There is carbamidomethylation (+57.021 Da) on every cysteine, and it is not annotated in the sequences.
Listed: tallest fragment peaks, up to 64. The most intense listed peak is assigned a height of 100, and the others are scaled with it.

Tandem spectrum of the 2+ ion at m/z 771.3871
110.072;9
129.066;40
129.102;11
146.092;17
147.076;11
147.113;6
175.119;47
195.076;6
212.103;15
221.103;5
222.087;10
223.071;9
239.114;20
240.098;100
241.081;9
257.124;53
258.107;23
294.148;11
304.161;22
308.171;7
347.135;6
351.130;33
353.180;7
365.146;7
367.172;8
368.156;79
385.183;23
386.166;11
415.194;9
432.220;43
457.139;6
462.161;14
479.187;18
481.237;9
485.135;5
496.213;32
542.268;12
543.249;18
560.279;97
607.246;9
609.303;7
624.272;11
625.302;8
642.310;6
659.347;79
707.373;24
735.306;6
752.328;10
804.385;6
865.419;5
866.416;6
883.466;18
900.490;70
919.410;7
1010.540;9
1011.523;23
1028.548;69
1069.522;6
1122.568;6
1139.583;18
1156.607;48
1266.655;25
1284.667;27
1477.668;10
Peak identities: 175.119 is y1; 304.161 is y2; 432.220 is y3; 560.279 is y4; 659.347 is y5; 900.490 is y7; 1028.548 is y8; 1156.607 is y9; 1284.667 is y10; 258.107 is b2; 386.166 is b3; 415.194 is y3-NH3; 542.268 is y4-H2O; 543.249 is y4-NH3; 883.466 is y7-NH3; 1010.540 is y8-H2O; 1011.523 is y8-NH3; 1139.583 is y9-NH3; 1266.655 is y10-H2O; 240.098 is b2-H2O; 241.081 is b2-NH3; 368.156 is b3-H2O; 496.213 is b4-H2O; 624.272 is b5-H2O; 752.328 is b6-H2O; 865.419 is b7-H2O; 257.124 is internal-QQ; 385.183 is internal-QQQ
Best hit: EQQQQQLVQQER
P(correct): 0.99
Next best: none found
PTMs: none | Chemical formula: C62H104N22O24 | Monoisotopic mass: 1540.7594 Da | Error: +0.2 ppm | Share of listed intensity explained: 72% | Bond coverage: 9 of 11 | Stretches of unproven order: E1-Q2, Q6-L7

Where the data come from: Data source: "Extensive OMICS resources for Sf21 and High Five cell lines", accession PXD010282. Organisms in this study: Spodoptera frugiperda and Trichoplusia ni. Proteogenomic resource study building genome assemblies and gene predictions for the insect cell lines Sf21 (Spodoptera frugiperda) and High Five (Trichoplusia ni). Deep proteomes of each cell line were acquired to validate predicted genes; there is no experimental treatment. Sample conditions: strain: Sf21; material: cells; extract: tryptic peptides, high pH reversed-phase prefractionated; method: MaxQuant Andromeda peak list, HCD FTMS. Digestion of the proteins employed trypsin. Multiply charged fragments may be listed at their singly charged m/z, since the data were charge-deconvoluted.